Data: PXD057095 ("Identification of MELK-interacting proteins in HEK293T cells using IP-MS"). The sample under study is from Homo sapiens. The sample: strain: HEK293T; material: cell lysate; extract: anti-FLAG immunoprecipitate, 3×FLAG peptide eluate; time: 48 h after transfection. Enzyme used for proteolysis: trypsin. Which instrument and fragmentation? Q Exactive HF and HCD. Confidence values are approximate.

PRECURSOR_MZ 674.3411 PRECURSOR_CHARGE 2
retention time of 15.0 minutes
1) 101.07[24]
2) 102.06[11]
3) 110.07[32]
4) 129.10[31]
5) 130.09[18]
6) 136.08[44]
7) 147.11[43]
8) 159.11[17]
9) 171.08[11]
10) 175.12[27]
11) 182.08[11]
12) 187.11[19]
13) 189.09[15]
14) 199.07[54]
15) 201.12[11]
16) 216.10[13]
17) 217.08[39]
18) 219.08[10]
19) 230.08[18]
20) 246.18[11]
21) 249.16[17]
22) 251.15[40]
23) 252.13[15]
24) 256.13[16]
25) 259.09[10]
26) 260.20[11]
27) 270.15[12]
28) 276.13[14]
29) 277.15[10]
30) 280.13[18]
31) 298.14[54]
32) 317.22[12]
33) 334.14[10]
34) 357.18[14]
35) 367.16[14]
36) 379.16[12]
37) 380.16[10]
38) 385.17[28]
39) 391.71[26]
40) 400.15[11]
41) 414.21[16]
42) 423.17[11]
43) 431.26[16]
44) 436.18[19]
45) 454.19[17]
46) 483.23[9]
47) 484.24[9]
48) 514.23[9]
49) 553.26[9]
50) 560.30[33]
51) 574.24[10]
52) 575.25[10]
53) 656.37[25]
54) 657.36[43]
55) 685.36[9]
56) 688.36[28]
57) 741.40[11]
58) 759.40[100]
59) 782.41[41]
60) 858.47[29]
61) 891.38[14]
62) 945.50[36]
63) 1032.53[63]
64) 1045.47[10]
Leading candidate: ESVSSVAQENAVK [99%]
PTMs: none
Theoretical neutral mass: 1346.6678 Da
Error: -0.1 ppm
Intensity explained: 49%
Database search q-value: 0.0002
Measured neutral mass: 1346.668 Da
Residues whose order the peaks leave open: E1-S2
Matched peaks: 759.40 y7; 1032.53 y10; 298.14 b3-H2O; 199.07 b2-H2O; 147.11 y1; 217.08 b2; 945.50 y9; 560.30 y5; 129.10 y1-H2O; 858.47 y8; 385.17 b4-H2O; 688.36 y6; 101.07 immonium Q; 187.11 SV internal; 130.09 y1-NH3; 159.11 SV-CO internal; 431.26 y4; 189.09 a2; 317.22 y3; 102.06 a1; 246.18 y2